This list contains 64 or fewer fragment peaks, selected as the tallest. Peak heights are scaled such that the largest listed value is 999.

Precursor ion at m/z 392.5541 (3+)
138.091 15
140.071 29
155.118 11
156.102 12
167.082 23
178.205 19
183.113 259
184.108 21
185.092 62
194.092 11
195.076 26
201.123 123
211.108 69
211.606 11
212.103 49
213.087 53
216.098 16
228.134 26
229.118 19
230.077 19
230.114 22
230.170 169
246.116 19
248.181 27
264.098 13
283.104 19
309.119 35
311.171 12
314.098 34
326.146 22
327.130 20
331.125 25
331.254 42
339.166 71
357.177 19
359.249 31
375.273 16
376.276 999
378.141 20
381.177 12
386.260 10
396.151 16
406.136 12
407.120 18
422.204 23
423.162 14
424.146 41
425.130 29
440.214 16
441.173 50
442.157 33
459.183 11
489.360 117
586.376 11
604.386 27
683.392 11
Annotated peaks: 376.276 is y(1); 230.170 is tag ion; 201.123 is a(2); 489.360 is y(2); 339.166 is b(3)-H2O; 211.108 is b(2)-H2O; 212.103 is internal-QT-H2O; 359.249 is y(1)-NH3; 604.386 is y(3); 228.134 is internal-VQ; 331.125 is internal-TND; 230.114 is internal-QT; 230.077 is internal-ND; 229.118 is b(2); 357.177 is b(3); 216.098 is internal-TN; 440.214 is b(4)-H2O; 586.376 is y(3)-H2O; 459.183 is internal-QTND
Proposed peptides:
#1 EVQTNDLK(+229.16) | 98%
Modifications: a TMT 6/10/11-plex tag on K8
Precursor error: +0.7 ppm
Share of listed intensity explained: 62%
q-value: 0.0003
Neutral mass: 1174.640 Da
Order not shown by the fragments: E1-V2, T4-N5

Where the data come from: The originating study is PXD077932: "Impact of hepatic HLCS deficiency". Sample from Mus musculus. Recorded for this sample: run type: fraction series; material: liver; genotype: Hlcs floxed; time: 24 h fasted; tmt mix: eGFP-injected control and iCre-injected Hlcs liver knockout; fraction: 1. Protein cleavage by trypsin. Instrument: Orbitrap Fusion Lumos, HCD.